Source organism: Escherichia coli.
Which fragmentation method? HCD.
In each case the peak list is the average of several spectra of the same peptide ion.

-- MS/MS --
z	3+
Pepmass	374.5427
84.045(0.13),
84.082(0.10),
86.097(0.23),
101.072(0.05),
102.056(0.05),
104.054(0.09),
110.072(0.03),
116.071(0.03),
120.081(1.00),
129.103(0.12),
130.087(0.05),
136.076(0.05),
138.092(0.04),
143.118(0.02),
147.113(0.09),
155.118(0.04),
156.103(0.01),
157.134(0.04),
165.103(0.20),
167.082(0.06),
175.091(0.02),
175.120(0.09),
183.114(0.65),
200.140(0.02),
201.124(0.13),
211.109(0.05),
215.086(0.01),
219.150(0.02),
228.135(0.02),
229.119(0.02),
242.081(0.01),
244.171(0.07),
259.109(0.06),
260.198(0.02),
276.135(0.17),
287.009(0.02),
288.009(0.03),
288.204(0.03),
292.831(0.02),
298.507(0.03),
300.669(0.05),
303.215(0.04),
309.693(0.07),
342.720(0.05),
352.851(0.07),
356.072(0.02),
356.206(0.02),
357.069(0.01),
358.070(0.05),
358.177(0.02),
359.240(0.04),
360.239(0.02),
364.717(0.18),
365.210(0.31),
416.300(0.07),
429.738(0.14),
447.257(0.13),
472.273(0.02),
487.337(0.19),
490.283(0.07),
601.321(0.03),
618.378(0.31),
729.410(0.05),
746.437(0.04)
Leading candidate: EVFQMALRK, 99%
Theoretical neutral mass: 1120.6063 Da | Explained intensity: 62% | Protein: Spermidine/putrescine-binding periplasmic protein (potD, P0AFK9) | Taxon: Escherichia coli | Order taken from the database: E1-V2
Ions assigned:
imm(E-H2O)	84.045
imm(K-NH3)	84.082
imm(L/I)	86.097
imm(Q)	101.072
a1	102.056
imm(M)	104.054
imm(F)	120.081
y1-H2O	129.103
y1-NH3	130.087
y1	147.113
y3-NH3²⁺	200.140
a2	201.124
b2-H2O	211.109
b2	229.119
y4²⁺	244.171
internal FQ	276.135
y7³⁺	298.507
y2	303.215
y5²⁺	309.693
b3-H2O	358.177
y6-NH3²⁺	365.210
y3	416.300
y7²⁺	447.257
internal MALR	472.273
y4	487.337
y5	618.378
y6-NH3	729.410
y6	746.437